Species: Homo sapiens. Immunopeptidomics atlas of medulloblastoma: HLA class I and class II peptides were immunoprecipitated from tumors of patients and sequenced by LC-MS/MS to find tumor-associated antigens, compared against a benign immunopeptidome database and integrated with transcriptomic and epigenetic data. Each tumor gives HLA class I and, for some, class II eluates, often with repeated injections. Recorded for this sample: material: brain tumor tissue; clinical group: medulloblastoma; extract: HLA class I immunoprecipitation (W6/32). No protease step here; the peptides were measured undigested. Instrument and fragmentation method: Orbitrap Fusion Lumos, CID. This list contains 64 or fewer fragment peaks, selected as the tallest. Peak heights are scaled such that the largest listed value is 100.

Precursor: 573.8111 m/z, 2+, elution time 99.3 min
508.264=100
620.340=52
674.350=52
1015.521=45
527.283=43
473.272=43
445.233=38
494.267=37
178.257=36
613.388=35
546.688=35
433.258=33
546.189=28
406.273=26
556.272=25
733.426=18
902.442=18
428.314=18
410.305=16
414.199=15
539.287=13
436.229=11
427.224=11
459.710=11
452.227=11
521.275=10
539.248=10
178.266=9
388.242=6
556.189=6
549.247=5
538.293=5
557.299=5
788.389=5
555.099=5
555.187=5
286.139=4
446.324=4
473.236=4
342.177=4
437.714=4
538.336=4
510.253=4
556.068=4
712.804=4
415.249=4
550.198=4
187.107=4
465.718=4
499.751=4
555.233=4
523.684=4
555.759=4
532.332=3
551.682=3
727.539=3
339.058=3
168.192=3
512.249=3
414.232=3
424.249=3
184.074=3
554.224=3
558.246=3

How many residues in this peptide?
Residues: 10.

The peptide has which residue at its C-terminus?
Residue: leucine or isoleucine (L/I).

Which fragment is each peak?
620.340 = y_5, 674.350 = b_6, 1015.521 = b_9, 527.283 = b_5, 473.272 = y_4, 733.426 = y_6, 902.442 = b_8, 414.199 = b_4, 788.389 = b_7, 286.139 = b_3, 342.177 = int NNI, 510.253 = b_5-NH3, 187.107 = a_2

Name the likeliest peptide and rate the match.
DVAQIFNNIL [firm]

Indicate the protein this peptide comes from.
Calcium-binding protein 39 (CAB39, Q9Y376), residues 97 to 106.

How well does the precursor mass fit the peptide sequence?
Taking 573.8113 as the calculated m/z, the error equals -0.4 ppm.

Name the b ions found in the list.
b3, b4, b5, b6, b7, b8 and b9.

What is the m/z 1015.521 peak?
Ion: b_9. m/z: 1015.521. Corresponds to the first 9 residues (DVAQIFNNI), charge 1+.